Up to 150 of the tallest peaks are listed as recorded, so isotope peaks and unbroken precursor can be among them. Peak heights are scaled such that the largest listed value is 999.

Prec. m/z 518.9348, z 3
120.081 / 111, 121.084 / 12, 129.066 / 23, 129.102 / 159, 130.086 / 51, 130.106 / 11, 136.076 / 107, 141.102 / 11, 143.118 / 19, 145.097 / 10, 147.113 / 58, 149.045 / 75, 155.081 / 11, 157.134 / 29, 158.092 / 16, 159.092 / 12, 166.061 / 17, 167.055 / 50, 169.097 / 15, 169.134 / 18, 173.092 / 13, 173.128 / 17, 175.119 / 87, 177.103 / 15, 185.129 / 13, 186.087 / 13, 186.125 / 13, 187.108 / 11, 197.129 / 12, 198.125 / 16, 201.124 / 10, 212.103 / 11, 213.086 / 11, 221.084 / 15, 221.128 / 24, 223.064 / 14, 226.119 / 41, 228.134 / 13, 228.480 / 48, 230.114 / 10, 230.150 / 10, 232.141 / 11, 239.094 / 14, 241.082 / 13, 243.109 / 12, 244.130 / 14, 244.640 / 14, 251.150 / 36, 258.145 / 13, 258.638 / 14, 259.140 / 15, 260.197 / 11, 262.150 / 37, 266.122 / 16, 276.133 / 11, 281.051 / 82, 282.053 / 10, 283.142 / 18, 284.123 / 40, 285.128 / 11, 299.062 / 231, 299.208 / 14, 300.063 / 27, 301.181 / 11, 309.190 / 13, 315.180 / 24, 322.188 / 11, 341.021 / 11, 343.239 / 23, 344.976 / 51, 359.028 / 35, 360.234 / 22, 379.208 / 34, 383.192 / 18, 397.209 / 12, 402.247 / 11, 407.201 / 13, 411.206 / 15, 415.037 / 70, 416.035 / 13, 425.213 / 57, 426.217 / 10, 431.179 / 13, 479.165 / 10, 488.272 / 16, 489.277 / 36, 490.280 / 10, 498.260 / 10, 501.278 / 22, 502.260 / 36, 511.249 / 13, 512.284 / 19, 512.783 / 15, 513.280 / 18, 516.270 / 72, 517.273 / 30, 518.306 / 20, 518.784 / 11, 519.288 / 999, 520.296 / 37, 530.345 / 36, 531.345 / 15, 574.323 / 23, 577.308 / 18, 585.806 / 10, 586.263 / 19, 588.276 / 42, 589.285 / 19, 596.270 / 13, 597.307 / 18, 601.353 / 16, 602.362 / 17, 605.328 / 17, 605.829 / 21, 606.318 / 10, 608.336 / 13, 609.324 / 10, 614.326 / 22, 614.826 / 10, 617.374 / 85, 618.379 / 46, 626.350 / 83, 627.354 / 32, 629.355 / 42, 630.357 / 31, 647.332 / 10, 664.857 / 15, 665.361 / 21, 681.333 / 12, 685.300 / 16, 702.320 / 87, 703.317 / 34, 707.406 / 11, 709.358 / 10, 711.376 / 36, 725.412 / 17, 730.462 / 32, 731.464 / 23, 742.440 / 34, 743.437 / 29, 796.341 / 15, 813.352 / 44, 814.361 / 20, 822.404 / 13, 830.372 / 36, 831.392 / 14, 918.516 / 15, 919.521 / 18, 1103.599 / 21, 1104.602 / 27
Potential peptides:
  KTLPADVQNYYSR, near certain, 99%
Mods: none
Formula: C69H107N19O22
Calculated monoisotopic mass: 1553.7838 Da
Precursor mass error: -0.8 ppm
Intensity explained: 18%
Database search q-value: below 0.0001
Organism: Homo sapiens
Measured neutral mass: 1553.783 Da
Residues whose order the peaks leave open: K1-T2, L3-D6
Marked peaks:
imm. Y	136.076
y1	175.119
y5	702.320
b6	626.350
y3	425.213
y6-NH3	813.352
y4	588.276
int(PAD)	284.123
y2	262.150
y6	830.372
y5 iso1	703.317
b6 iso1	627.354
y6-NH3 iso1	814.361
y4 iso1	589.285
int(PADV)	383.192
b7	725.412
y1-NH3	158.092
y5-NH3	685.300
b6-H2O	608.336
int(PADVQ)	511.249
y3-H2O	407.201
int(LPAD)	397.209
b7-H2O	707.406
int(PAD) iso1	285.128
y3 iso1	426.217
b2	230.150
b11++	647.332
b6-NH3	609.324
Likely also present: IHQHILPQGQGMLSGIGRK [z=4] - y1 147.113, b2 251.150, y3 360.234, b3 379.208, b4 516.270, y6 617.374, b5 629.355, b6 742.440, y9 918.516, y11 1103.599

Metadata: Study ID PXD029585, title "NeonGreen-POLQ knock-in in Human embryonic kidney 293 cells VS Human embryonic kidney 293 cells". Sample origin: Homo sapiens. Pull-down of endogenously NeonGreen-tagged DNA polymerase theta (Polθ) from nuclear extracts of HEK-293T knock-in cells to identify its binding partners, compared with the same beads incubated in extracts of untagged parental HEK cells. The study addresses how Polθ repairs DNA double-strand breaks in mitosis and interacts with homologous recombination proteins; three independent experiments were analysed. Sample details: strain: HEK-293T; material: nuclear extract; extract: mNeonGreen-Trap immunoprecipitation. Cleavage enzyme: trypsin. Instrument and fragmentation method: Orbitrap Exploris 480, HCD.